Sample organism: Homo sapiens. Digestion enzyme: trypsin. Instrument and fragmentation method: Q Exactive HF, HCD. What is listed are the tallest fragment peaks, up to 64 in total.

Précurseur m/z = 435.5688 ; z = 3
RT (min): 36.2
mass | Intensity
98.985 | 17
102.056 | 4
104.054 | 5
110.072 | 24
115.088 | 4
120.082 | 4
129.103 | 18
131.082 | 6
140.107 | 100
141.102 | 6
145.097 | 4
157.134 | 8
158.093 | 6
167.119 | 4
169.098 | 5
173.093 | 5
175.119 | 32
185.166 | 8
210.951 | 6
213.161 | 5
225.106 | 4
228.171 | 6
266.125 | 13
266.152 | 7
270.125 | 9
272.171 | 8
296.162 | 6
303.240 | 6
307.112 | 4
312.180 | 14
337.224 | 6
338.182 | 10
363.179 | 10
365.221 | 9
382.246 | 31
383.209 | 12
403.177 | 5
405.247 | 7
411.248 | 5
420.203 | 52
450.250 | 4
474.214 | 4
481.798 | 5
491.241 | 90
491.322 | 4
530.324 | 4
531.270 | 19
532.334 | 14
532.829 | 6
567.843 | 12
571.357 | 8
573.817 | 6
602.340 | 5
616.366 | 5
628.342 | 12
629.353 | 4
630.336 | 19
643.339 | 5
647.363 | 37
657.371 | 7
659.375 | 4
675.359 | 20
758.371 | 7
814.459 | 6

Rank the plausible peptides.
AGHPPAVK[Propionyl]AGGMR [probable]

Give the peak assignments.
104.054,imm. M
110.072,imm. H
158.093,y1-NH3
175.119,y1
266.125,b3
266.152,PPA internal
338.182,y6(2+)
363.179,b4
365.221,PPAV internal
403.177,y4-NH3
420.203,y4
474.214,y5-NH3
491.241,y5
531.270,b6
602.340,a7
630.336,b7
675.359,y6
814.459,b8